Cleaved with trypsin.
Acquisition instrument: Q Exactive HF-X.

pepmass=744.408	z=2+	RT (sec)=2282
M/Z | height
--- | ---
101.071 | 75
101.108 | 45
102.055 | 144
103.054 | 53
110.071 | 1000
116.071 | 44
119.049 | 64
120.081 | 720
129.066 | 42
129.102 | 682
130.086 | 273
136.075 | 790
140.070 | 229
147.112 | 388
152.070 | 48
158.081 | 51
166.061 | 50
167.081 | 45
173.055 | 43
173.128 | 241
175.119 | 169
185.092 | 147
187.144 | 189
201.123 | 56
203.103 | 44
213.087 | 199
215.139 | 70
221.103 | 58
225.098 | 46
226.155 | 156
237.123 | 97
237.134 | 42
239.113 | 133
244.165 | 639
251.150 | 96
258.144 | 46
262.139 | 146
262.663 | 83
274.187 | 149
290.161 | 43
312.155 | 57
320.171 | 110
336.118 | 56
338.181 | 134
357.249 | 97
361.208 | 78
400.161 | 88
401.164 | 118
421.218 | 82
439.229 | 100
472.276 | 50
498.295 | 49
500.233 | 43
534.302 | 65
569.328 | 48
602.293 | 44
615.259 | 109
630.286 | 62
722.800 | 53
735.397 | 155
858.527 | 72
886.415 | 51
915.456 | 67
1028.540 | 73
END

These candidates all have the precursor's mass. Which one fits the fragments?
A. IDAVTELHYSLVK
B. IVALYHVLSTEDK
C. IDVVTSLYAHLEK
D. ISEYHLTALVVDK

Option: D; peptide: ISEYHLTALVVDK. b and y ions matched in the spectrum: 1 for A, 2 for B, 1 for C and 9 for D.

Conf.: high, 99%
Peak assignments:
imm. K	101.108
imm. E	102.055
imm. H	110.071
y1-H2O	129.102
y1-NH3	130.086
imm. Y	136.075
y1	147.112
a2	173.128
b2	201.123
y2	262.139
b3-H2O	312.155
y3	361.208
y9^2+	498.295
a5	602.293
b5	630.286
precursor-H2O^2+	735.397
y8	858.527
b8	915.456
b9	1028.540